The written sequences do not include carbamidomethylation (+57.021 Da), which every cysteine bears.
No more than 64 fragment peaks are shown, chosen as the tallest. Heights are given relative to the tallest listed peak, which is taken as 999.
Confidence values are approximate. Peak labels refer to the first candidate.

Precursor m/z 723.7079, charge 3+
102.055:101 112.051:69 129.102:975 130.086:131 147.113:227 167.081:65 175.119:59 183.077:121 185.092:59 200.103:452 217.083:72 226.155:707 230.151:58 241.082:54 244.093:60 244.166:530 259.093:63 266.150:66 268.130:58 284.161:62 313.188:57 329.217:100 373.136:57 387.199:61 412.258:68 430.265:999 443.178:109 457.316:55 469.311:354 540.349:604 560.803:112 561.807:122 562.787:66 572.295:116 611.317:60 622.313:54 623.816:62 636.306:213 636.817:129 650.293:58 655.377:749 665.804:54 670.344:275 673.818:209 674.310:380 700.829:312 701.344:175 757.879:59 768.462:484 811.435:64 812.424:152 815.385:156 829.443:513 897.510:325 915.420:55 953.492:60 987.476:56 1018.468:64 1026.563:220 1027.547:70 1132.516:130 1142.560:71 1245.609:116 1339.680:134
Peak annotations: {"129.10": "y1-H2O", "655.38": "y6", "226.16": "y2-H2O", "540.35": "y5", "244.17": "y2", "829.44": "b7", "768.46": "y7", "469.31": "y4", "897.51": "y8", "700.83": "b12++", "670.34": "y12++", "147.11": "y1", "1026.56": "y9", "636.31": "b11++", "812.42": "b7-NH3", "1339.68": "y12", "130.09": "y1-NH3", "443.18": "int EEPS", "102.06": "Imm-E", "329.22": "b3", "217.08": "int SE", "1142.56": "b10", "562.79": "b10-H2O++", "167.08": "int PS-H2O", "811.44": "b7-H2O", "259.09": "int EE", "244.09": "int NE", "185.09": "int PS", "230.15": "int TK", "373.14": "int NEE", "457.32": "b4", "241.08": "int EE-H2O"}
ID: KVTKNEEPSEEEIDAPKPK with an M+1 precursor (0.90)
PTMs: none
Molecular formula: C93H154N24O35
Calculated monoisotopic mass: 2167.1008 Da
Explained intensity: 65%
Backbone bonds with an ion: 11 of 18
From protein: Nucleolar RNA helicase 2 (DDX21, Q9NR30)
Location: 113-131
Neutral mass: 2168.102 Da (M+1 peak)

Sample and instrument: Taxon: Homo sapiens. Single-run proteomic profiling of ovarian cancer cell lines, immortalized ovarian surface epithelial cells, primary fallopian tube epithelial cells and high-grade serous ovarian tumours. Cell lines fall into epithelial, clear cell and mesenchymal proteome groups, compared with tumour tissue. The sample: material: cell line; strain: PEO1. For digestion, trypsin was used. Fragmentation: HCD.